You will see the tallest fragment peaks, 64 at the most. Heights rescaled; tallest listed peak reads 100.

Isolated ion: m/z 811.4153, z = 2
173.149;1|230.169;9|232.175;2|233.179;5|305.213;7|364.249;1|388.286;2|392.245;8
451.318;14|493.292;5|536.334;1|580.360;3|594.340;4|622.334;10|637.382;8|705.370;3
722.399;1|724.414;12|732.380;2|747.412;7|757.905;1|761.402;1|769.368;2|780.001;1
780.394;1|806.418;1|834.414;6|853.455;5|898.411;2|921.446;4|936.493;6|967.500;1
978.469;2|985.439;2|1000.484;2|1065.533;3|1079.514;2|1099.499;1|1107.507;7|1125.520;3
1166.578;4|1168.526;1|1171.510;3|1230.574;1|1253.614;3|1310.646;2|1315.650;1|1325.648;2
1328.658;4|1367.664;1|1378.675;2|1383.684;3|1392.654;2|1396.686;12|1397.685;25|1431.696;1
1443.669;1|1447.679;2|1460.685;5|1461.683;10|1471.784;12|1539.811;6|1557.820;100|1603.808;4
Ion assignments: 451.318 = y_1, 580.360 = y_2, 637.382 = y_3, 724.414 = y_4, 853.455 = y_5, 1000.484 = y_6, 1230.574 = y_8, 392.245 = b_1, 493.292 = b_2, 622.334 = b_3, 769.368 = b_4, 898.411 = b_5, 985.439 = b_6, 1171.510 = b_8, 936.493 = y_6-CH4SO, 1065.533 = y_7-CH4SO, 1166.578 = y_8-CH4SO, 705.370 = b_4-CH4SO, 834.414 = b_5-CH4SO, 921.446 = b_6-CH4SO, 978.469 = b_7-CH4SO, 1107.507 = b_8-CH4SO, 364.249 = a_1, 594.340 = a_3, 305.213 = intact tag
Putative peptide: [+304.2071]-STEM[+15.9949]ESGEK[+304.2071]
Confidence: confident
Elemental formula: C54[13C]14H114N12[15N]4O26S; Explained intensity: 34%; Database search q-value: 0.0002

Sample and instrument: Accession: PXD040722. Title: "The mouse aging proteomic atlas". Material from Mus musculus was analysed. Conditions of this sample: strain: C57BL/6J; genotype: wild type; mixed in run: ages 6, 15, 24 and 30 months. Protease: trypsin. The instrument was Orbitrap Fusion Lumos.